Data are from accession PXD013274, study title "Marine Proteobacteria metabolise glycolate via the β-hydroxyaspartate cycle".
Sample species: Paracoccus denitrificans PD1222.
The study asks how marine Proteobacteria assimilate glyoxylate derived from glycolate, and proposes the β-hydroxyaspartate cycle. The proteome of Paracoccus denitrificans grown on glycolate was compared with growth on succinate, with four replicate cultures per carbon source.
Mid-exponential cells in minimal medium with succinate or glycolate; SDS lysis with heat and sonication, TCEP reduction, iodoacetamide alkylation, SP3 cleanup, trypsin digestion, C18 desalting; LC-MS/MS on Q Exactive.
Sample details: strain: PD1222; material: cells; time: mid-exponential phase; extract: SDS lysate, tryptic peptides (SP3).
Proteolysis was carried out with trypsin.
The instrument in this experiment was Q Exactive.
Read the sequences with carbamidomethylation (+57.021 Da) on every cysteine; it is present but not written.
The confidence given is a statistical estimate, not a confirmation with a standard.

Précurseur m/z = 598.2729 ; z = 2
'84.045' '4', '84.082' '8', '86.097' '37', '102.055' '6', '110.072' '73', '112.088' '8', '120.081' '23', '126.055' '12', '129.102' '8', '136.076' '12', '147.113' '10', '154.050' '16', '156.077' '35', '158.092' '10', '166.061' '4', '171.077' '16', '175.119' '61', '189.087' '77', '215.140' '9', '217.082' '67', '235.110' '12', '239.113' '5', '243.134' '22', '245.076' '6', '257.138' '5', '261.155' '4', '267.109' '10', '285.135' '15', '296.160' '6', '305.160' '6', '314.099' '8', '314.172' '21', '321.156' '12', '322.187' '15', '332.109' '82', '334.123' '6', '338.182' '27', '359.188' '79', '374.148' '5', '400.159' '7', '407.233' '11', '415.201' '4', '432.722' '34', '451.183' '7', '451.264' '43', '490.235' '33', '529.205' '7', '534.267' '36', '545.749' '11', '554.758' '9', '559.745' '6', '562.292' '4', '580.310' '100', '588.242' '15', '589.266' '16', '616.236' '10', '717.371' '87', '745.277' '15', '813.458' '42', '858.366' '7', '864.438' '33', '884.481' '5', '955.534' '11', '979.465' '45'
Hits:
#1 SEDFHEIYR (prob. 99%)
Modified residues: none | Chemical formula: C53H74N14O18 | Explained intensity: 78% | Bonds covered: 8 of 8 | Protein match: Glutamate synthase (NADPH) small subunit (Pden_0490, A1AZA8) | Residues: 26-34 | Stretches of unproven order: none
Identified fragments: 84.05 (immonium E-H2O), 86.10 (immonium L/I), 102.06 (immonium E), 110.07 (immonium H), 112.09 (immonium R-NH3), 120.08 (immonium F), 136.08 (immonium Y), 158.09 (y1-NH3), 175.12 (y1), 189.09 (a2), 215.14 (internal EI-CO), 217.08 (b2), 239.11 (internal HE-CO), 243.13 (internal EI), 245.08 (internal ED), 257.14 (internal FH-CO), 267.11 (internal HE), 285.14 (internal FH), 314.10 (b3-H2O), 321.16 (y2-NH3), 332.11 (b3), 338.18 (y2), 359.19 (y5²⁺), 432.72 (y6²⁺), 451.26 (y3), 490.24 (y7²⁺), 529.21 (internal EDFH), 545.75 (y8-H2O²⁺), 554.76 (y8²⁺), 580.31 (y4), 588.24 (a5), 589.27 (precursor-H2O²⁺), 616.24 (b5), 717.37 (y5), 745.28 (b6), 858.37 (b7), 864.44 (y6), 979.47 (y7)